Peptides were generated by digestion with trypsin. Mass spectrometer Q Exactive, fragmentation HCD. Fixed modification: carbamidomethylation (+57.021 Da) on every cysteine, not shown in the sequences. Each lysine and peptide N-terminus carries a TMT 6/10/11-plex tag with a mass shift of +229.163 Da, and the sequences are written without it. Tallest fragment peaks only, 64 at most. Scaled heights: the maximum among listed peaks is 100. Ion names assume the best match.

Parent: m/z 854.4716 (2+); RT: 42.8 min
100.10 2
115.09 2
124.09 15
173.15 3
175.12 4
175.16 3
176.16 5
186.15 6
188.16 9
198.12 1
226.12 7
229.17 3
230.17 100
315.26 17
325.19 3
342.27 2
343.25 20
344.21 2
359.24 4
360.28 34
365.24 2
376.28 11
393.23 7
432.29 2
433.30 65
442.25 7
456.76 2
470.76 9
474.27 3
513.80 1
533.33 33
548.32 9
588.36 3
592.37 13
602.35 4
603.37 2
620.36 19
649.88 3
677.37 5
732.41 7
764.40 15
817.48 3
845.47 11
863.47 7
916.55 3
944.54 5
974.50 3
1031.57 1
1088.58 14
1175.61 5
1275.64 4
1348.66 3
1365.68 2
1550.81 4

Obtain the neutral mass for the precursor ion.
1706.929 Da, calculated as (m/z − 1.00728) × 2.

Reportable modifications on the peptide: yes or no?
Yes, list oxidation to kynurenine on W2.

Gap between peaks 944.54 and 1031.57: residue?
The interval measures 87.03 and matches serine (S), residue mass 87.03.

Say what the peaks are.
ion	m/z
y1	376.28
y2	433.30
y3	548.32
y4	677.37
y5	764.40
y6	863.47
y8	1088.58
y9	1175.61
y10	1365.68
b1	343.25
b2	533.33
b3	620.36
b5	845.47
b6	944.54
b7	1031.57
b9	1275.64
y7-NH3	974.50
y10-NH3	1348.66
b3-H2O	602.35
a1	315.26
a3	592.37
a5	817.48
a6	916.55
internal PQ-CO	198.12
internal PQ	226.12
internal PQV	325.19
intact tag	230.17

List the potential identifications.
LW[Trp->Kynurenin]SPQVSEDGK, very likely

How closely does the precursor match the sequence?
Calculated m/z: 854.4695; error: +2.4 ppm.

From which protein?
PDZ and LIM domain protein 3 (Pdlim3, O70209), residues 87 to 97.

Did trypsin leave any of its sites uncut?
Missed sites: 0.

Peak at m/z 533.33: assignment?
At m/z 533.33: b2, corresponding to the first 2 residues (LW), charge 1+.